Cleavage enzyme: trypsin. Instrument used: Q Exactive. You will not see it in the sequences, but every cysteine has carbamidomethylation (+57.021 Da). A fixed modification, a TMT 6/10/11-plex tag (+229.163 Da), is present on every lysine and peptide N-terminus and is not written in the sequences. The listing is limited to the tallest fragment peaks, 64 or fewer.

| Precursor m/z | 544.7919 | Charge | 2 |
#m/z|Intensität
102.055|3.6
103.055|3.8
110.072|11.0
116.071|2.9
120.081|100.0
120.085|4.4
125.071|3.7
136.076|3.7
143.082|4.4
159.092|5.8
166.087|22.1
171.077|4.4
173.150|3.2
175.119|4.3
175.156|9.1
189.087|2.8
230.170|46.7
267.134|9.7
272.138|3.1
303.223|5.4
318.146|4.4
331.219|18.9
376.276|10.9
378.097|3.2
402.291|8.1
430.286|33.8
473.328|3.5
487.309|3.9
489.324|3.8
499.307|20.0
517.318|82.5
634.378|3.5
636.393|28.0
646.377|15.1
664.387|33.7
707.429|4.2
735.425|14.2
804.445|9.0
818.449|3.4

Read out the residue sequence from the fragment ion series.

The precursor ion at m/z 544.7919 carries charge 2+, so its neutral mass is 1087.569 Da.

With a proton (1.007) as the starting point, the b ladder from the N-terminus reads:
b1 331.219: +330.212 = T with the terminal +229.16
b2 430.286: +99.067 = V
b3 517.318: +87.032 = S
b4 664.387: +147.069 = F
b5 735.425: +71.038 = A
The whole peptide (MH+ - H2O) lies 335.14 above the last b ion, matching a gap (residues unknown)

The steps fix TVSFA[gap 335.14], where a mass stands for residues that they leave open.

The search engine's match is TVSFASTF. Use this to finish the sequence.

Gap 335.14 -> STF (335.148)
The peptide's calculated mass is 1087.575 Da.

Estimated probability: 99%
Fragment ions:
m/z 120.081: F immonium
m/z 166.087: y1
m/z 171.077: int(ST-H2O)
m/z 189.087: int(ST)
m/z 230.170: whole tag
m/z 267.134: y2
m/z 303.223: a1
m/z 331.219: b1
m/z 402.291: a2
m/z 430.286: b2
m/z 489.324: a3
m/z 499.307: b3-H2O
m/z 517.318: b3
m/z 636.393: a4
m/z 646.377: b4-H2O
m/z 664.387: b4
m/z 707.429: a5
m/z 735.425: b5
m/z 804.445: b6-H2O